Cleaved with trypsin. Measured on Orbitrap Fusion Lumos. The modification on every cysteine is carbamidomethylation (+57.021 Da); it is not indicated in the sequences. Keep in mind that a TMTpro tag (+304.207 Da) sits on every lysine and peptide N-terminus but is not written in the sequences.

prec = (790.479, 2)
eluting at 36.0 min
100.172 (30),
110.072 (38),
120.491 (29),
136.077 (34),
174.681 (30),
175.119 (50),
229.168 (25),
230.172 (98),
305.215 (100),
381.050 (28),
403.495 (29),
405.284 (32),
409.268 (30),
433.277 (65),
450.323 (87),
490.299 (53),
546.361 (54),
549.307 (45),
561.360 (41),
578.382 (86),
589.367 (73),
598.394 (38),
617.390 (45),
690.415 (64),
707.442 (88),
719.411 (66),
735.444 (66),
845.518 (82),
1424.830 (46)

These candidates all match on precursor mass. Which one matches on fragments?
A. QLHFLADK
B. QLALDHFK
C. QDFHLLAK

Selected: B, QLALDHFK.

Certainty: confident
Labelled peaks:
H immonium	110.072
whole tag	305.215
a1	405.284
b1	433.277
b2	546.361
y2	598.394
b3	617.390
y3	735.444
b5	845.518